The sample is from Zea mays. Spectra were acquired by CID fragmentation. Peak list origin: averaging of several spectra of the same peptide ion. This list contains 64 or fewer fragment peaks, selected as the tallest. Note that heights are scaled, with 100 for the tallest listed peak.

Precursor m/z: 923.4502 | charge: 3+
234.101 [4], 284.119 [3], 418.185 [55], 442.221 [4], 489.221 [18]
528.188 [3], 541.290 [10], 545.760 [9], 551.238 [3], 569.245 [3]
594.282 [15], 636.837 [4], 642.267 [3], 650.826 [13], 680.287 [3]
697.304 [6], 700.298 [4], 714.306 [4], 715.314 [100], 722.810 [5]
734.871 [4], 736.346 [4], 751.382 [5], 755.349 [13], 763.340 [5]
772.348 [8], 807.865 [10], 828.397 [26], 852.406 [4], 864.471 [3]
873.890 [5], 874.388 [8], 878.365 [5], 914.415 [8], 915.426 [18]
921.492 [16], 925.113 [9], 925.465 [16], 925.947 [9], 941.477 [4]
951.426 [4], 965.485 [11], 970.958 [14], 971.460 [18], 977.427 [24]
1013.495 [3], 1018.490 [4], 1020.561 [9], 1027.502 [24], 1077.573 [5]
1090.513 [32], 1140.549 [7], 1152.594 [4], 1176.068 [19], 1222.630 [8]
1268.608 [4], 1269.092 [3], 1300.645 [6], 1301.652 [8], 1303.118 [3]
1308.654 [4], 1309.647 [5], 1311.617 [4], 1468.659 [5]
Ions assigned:
ion	m/z
y4	418.185
y5	489.221
y7	715.314
y8	828.397
y9	941.477
y14	1468.659
b8	878.365
b9	977.427
b10	1090.513
b10^2+	545.760
b11^2+	594.282
b12	1300.645
b12^2+	650.826
b14^2+	734.871
b17^2+	914.415
b18^2+	970.958
b19^2+	1027.502
b21^2+	1140.549
b22^2+	1176.068
b25^2+	1311.617
y7-H2O	697.304
b19-H2O^2+	1018.490
b25-NH3^2+	1303.118
int(PAD)	284.119
int(PADDE)	528.188
int(PEAPSS)	569.245
b18^2+ isotope	971.460
b12 isotope	1301.652
Best match: TSTSDKEEVLPLPADDEILPEAPSSQ - 99%
Formula: C118H190N28O48
Calculated mass: 2767.3287 Da
Matched intensity: 65%
Bonds covered: 12 of 25
Residues whose order the peaks leave open: T1-E8, P13-A14, D15-E17, P20-E21, P23-S25